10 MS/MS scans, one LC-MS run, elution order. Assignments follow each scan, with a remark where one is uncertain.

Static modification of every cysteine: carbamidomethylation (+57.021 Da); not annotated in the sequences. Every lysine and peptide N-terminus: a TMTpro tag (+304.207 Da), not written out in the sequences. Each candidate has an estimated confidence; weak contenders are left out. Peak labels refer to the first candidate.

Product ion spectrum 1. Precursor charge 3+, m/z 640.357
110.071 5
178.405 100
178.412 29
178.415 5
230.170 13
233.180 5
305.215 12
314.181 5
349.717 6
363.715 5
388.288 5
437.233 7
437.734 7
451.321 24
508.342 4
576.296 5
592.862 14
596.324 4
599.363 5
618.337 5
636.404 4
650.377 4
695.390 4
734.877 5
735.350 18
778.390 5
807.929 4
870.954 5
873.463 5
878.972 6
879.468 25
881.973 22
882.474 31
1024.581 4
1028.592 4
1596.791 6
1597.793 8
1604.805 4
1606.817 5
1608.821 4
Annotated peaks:
451.321: y1
735.350: b4
592.862: y5²⁺
305.215: tag ion
734.877: b8²⁺
695.390: y3
650.377: y6²⁺
Sequence: GEEDGKEDK
Confidence in the match: 0.98
Matched intensity: 18%

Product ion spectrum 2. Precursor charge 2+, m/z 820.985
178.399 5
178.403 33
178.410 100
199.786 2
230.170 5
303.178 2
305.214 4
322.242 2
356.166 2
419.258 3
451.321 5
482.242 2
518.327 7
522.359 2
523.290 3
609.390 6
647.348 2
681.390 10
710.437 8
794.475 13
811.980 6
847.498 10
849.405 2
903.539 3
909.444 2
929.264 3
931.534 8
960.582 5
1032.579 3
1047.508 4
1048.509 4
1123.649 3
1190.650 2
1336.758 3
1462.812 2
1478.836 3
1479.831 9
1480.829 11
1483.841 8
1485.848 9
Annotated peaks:
794.475: b5
681.390: b4
847.498: y5
710.437: y4
931.534: b6
518.327: b3
609.390: y3
811.980: parent-H2O²⁺
451.321: y1
960.582: y6
305.214: tag ion
1032.579: b7
419.258: b2
903.539: a6
1123.649: y7
522.359: y2
1190.650: b9
Sequence: GGVYLHTSAK
Confidence in the match: 0.99
Matched intensity: 31%

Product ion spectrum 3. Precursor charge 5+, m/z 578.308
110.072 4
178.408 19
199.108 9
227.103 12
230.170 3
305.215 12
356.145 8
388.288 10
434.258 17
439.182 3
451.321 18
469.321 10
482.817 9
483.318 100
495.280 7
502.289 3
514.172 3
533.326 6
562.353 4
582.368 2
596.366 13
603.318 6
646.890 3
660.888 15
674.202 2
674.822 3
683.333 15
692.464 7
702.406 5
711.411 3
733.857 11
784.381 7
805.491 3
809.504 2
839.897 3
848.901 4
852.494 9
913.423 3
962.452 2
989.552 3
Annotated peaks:
483.318: b3²⁺
451.321: y1
434.258: b1
683.333: y8²⁺
660.888: b6²⁺
596.366: b5²⁺
305.215: tag ion
227.103: internal PE
733.857: y9²⁺
852.494: y4
199.108: internal PE-CO
356.145: internal PEE
692.464: y3
495.280: y5²⁺
784.381: y10²⁺
603.318: y7²⁺
533.326: b2
702.406: b7-H2O²⁺
848.901: y11²⁺
110.072: immonium H
562.353: y2-NH3
711.411: b7²⁺
913.423: y12²⁺
839.897: y11-H2O²⁺
514.172: internal CSEH
674.822: y8-NH3²⁺
989.552: y5
Sequence: EVKPEETTCSEHCLQK
Confidence in the match: 0.99
Matched intensity: 81%

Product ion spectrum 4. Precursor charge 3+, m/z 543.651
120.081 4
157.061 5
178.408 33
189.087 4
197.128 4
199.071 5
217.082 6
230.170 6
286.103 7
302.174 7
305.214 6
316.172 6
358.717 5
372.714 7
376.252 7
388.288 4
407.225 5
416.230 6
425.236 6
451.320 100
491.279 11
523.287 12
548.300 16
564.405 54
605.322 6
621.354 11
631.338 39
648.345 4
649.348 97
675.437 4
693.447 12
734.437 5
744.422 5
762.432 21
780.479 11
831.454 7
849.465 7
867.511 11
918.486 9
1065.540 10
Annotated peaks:
451.320: y1
649.348: b4
564.405: y2
631.338: b4-H2O
762.432: b5
548.300: b3
693.447: y3
621.354: a4
491.279: b2
780.479: y4
867.511: y5
1065.540: b8
918.486: b7-H2O
849.465: b6
376.252: b1
831.454: b6-H2O
305.214: tag ion
217.082: internal SE
199.071: internal SE-H2O
744.422: b5-H2O
734.437: a5
189.087: internal SE-CO
675.437: y3-H2O
Sequence: ADGTISSEIK
Confidence in the match: 0.99
Matched intensity: 78%

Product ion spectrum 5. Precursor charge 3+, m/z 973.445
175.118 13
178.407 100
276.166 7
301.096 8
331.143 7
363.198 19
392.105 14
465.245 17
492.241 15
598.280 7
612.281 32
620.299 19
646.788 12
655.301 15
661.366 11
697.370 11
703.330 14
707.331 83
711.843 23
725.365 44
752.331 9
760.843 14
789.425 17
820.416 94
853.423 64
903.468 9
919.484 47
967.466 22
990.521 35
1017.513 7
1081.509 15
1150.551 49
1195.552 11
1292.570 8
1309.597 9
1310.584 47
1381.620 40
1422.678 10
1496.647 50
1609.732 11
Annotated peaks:
820.416: y7
707.331: y6
853.423: b4
1496.647: y13
1150.551: y10
1310.584: y11
919.484: y8
725.365: b3
1381.620: y12
990.521: y9
612.281: b2
967.466: b5
363.198: y3
620.299: y5
465.245: b1
789.425: b4-CH4SO
1081.509: b6
492.241: y4
392.105: internal ACC
175.118: y1
646.788: y11-H2O²⁺
1609.732: y14
661.366: b3-CH4SO
697.370: a3
1195.552: b7
1422.678: b9
903.468: b5-CH4SO
1309.597: b8
1292.570: b8-NH3
276.166: y2
1017.513: b6-CH4SO
331.143: internal CAV
Sequence: CM(ox)LQNNNNLDACCAVLSQESTR
Confidence in the match: 0.99
Matched intensity: 82%

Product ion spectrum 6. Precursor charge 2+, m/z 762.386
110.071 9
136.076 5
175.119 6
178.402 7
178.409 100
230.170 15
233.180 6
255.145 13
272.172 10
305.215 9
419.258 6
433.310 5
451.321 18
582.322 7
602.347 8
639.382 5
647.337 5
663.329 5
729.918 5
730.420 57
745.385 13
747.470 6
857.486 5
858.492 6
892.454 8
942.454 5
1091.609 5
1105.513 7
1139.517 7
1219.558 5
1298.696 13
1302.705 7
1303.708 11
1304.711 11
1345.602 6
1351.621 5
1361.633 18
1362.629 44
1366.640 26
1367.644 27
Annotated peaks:
255.145: y2-NH3
745.385: b3
272.172: y2
305.215: tag ion
892.454: b4
1139.517: b6
1105.513: y8
582.322: b2
419.258: b1
175.119: y1
136.076: immonium Y
942.454: y7
Sequence: NYYFCSLPR
Confidence in the match: 0.99
Matched intensity: 18%

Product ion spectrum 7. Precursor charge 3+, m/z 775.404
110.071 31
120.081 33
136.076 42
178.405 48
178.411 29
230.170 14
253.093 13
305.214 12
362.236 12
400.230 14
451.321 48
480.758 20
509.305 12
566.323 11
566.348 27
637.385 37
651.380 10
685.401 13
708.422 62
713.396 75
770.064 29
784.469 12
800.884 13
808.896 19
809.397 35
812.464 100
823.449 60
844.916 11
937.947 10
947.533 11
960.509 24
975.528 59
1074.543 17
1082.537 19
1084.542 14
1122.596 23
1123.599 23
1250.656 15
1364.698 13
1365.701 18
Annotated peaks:
812.464: b5
713.396: b4
708.422: y4
823.449: y5
975.528: b6
451.321: y1
136.076: immonium Y
637.385: y3
809.397: b11²⁺ isotope
120.081: immonium F
110.071: immonium H
566.348: y2
960.509: y6
1123.599: b7 isotope
1122.596: b7
480.758: y6²⁺
808.896: b11²⁺
1365.701: b9 isotope
1074.543: y7
1250.656: b8
253.093: internal HD
685.401: a4
1364.698: b9
305.214: tag ion
362.236: b1
509.305: b2
784.469: a5
566.323: b3
947.533: a6
Sequence: GFGFVYFQNHDAADK
Confidence in the match: 0.99
Matched intensity: 81%

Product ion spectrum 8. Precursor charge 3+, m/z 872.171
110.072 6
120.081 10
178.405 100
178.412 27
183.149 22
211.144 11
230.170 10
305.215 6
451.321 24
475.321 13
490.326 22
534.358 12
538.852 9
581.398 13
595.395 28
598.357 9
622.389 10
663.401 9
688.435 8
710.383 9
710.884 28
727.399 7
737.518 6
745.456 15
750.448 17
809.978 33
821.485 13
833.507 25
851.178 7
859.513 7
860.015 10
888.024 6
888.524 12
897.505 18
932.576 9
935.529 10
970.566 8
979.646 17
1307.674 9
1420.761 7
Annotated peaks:
809.978: b8²⁺
595.395: b5²⁺
833.507: y5-CH4SO
451.321: y1
490.326: b3²⁺
897.505: y5
979.646: b3
745.456: b7²⁺
534.358: y2-CH4SO
888.524: b10²⁺ isotope
860.015: b9²⁺ isotope
663.401: y3-CH4SO
538.852: b4²⁺
932.576: y6-CH4SO
598.357: y2
688.435: b6²⁺
727.399: y3
859.513: b9²⁺
305.215: tag ion
737.518: b1
888.024: b10²⁺
Sequence: KLEPIWNEVGLEM(ox)K
Confidence in the match: 0.99
Matched intensity: 47%

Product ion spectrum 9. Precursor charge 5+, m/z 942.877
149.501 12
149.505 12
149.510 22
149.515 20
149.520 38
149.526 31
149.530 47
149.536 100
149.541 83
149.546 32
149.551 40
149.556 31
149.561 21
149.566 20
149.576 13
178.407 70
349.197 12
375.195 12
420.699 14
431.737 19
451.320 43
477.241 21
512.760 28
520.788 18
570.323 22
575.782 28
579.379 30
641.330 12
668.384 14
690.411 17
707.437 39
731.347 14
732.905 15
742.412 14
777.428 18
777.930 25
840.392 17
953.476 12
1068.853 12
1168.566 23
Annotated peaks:
451.320: y1
707.437: y3
579.379: y2
1168.566: b8
690.411: y3-NH3
840.392: b4
953.476: b5
Sequence: VM(ox)ECLASGILLPGGPGLHDPCERDPTDALSYM(ox)TIQQK
Confidence in the match: 0.60
Other contenders: something else - 0.40

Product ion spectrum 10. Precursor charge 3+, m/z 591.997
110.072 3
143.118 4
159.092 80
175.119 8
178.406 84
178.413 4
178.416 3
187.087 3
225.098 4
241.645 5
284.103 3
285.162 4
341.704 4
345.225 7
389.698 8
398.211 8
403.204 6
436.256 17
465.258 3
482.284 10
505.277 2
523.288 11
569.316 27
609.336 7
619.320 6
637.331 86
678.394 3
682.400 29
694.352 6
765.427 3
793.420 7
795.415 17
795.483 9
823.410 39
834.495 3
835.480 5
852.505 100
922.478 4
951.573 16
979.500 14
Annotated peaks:
852.505: y8
637.331: b3
159.092: immonium W
823.410: b4
682.400: y6
569.316: y5
436.256: b1
795.415: a4
951.573: y9
979.500: b6
523.288: b2
482.284: y4
795.483: y7
175.119: y1
345.225: y3
609.336: a3
619.320: b3-H2O
835.480: y8-NH3
241.645: y4²⁺
285.162: y5²⁺
225.098: internal SH
341.704: y6²⁺
922.478: b5
110.072: immonium H
465.258: y4-NH3
834.495: y8-H2O
505.277: b2-H2O
Sequence: MSNWVGILSHGLR
Confidence in the match: 0.99
Matched intensity: 79%

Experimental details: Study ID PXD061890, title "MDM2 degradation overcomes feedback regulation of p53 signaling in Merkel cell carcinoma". The specimen is from Homo sapiens. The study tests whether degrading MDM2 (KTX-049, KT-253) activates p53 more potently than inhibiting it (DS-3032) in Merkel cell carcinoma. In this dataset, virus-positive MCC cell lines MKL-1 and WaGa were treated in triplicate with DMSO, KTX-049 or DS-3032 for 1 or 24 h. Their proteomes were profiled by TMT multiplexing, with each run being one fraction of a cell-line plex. Enzymatic digestion was performed using trypsin. Spectra were acquired by HCD fragmentation; the instrument was Orbitrap Fusion Lumos.